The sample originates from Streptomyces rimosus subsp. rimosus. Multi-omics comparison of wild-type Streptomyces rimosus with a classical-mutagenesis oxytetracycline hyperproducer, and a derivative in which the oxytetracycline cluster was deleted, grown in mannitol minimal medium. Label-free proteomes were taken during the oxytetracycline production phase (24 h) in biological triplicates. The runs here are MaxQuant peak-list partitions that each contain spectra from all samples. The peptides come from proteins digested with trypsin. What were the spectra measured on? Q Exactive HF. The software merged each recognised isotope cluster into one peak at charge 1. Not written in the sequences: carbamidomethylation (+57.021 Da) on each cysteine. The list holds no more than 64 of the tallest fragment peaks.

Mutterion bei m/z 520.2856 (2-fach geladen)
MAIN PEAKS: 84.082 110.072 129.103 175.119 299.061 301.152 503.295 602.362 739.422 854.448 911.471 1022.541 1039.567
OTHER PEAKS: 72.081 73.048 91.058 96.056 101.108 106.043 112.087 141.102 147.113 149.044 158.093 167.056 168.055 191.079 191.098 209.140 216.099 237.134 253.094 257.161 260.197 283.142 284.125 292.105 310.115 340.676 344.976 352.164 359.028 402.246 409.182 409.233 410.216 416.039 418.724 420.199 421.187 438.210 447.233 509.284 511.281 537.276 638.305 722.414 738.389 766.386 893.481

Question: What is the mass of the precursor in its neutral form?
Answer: From (m/z − 1.00728) × 2 we get 1038.557 Da.

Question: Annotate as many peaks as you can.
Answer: y1+ +R at 175.119, y4+ +GAV at 402.246, y5+ +T at 503.295, y6+ +V at 602.362, y7+ +H at 739.422, y8+ +D at 854.448, y9+ +G at 911.471, b3+ +KGD at 301.152, b4+ +H at 438.210, b5+ +V at 537.276, b8+ +TGA at 766.386, y1-NH3+ at 158.093, y2-NH3+ at 257.161, y8-H2O++ at 418.724, y9-H2O++ at 447.233, b3-H2O+ at 283.142, b3-NH3+ at 284.125, b4-H2O+ at 420.199, b4-NH3+ at 421.187, a1+ at 101.108, a4+ at 410.216, a5+ at 509.284, a8+ at 738.389, prec-H2O++ at 511.281, prec+ at 1039.567, internal HV-CO at 209.140, internal HV at 237.134, internal DH at 253.094, internal GDH at 310.115, internal DHV at 352.164, internal GDHV at 409.182, immonium V at 72.081, immonium K-NH3 at 84.082, immonium H at 110.072, immonium R-NH3 at 112.087

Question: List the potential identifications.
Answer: KGDHVTGAVR (confidence 99%)